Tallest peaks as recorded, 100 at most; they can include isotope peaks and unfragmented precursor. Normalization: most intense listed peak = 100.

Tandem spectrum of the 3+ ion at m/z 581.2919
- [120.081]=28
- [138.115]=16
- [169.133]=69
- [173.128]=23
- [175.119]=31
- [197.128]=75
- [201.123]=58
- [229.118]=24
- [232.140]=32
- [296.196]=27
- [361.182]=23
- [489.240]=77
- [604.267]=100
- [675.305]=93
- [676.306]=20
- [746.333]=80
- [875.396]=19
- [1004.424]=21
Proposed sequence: LSLEPVVEEAADQEGR 0.99
Monoisotopic mass: 1740.8530 Da; Mass error: +0.5 ppm; Bonds covered: 9 of 15
Interpreted peaks:
int. PV-CO 169.133
a2 173.128
y1 175.119
int. PV 197.128
b2 201.123
int. VE 229.118
y2 232.140
b3-H2O 296.196
y3 361.182
y4 489.240
y5 604.267
y6 675.305
y6 M+1 676.306
y7 746.333
y9 1004.424

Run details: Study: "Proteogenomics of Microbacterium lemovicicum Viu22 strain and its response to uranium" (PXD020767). The specimen is from Microbacterium sp. LEw-1055. Sample conditions: strain: Viu22. Proteolytic enzyme: trypsin. Spectra were acquired on Q Exactive HF.